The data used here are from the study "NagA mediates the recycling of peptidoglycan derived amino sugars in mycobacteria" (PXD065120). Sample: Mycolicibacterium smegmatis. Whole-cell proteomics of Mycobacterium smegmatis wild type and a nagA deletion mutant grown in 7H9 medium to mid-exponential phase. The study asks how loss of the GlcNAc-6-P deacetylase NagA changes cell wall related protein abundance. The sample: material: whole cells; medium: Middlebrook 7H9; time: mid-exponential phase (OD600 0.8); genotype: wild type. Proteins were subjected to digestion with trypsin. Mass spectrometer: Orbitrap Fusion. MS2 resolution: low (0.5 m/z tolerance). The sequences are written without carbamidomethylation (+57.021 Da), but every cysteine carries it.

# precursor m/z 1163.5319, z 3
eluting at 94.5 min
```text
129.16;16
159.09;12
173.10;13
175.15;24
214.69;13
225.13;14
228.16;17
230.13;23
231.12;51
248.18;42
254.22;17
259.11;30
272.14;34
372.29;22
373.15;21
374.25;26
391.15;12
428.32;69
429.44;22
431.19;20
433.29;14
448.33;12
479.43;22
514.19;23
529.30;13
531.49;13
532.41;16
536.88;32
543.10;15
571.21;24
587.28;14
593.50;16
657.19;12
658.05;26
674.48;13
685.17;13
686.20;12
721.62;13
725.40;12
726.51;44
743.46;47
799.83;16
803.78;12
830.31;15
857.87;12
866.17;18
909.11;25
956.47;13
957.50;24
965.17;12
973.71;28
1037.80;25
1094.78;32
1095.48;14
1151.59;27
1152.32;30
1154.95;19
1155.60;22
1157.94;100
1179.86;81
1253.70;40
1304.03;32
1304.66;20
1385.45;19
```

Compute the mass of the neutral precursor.
The expression (m/z − 1.00728) × 3 evaluates to 3487.574 Da.

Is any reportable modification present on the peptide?
Modifications to report: none.

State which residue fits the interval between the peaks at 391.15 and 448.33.
Taking the difference yields 57.18, in agreement with glycine (G), residue mass 57.02.

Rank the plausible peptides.
QFDGTGNYTFGLNEQSMFHEIDVDSIDRPR (prob. 99%)

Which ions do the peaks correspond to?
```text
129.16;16 none
159.09;12 none
173.10;13 none
175.15;24 y1
214.69;13 y3++
225.13;14 none
228.16;17 none
230.13;23 none
231.12;51 none
248.18;42 a2
254.22;17 y2-H2O
259.11;30 b2-NH3
272.14;34 y2
372.29;22 y6++
373.15;21 none
374.25;26 b3-NH3
391.15;12 b3
428.32;69 y3
429.44;22 y3 isotope
431.19;20 b4-NH3
433.29;14 none
448.33;12 b4
479.43;22 y8++
514.19;23 none
529.30;13 none
531.49;13 none
532.41;16 none
536.88;32 y9++
543.10;15 none
571.21;24 none
587.28;14 none
593.50;16 y10++
657.19;12 none
658.05;26 y11++
674.48;13 none
685.17;13 none
686.20;12 none
721.62;13 none
725.40;12 y6-H2O
726.51;44 y12++
743.46;47 y6
799.83;16 none
803.78;12 none
830.31;15 none
857.87;12 none
866.17;18 none
909.11;25 y15++
956.47;13 none
957.50;24 y8
965.17;12 none
973.71;28 none
1037.80;25 y17++
1094.78;32 y18++
1095.48;14 none
1151.59;27 none
1152.32;30 none
1154.95;19 none
1155.60;22 none
1157.94;100 precursor-H2O+++
1179.86;81 y20++
1253.70;40 none
1304.03;32 y22++
1304.66;20 none
1385.45;19 y23++
```

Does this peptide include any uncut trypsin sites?
No.

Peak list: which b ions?
b3 and b4.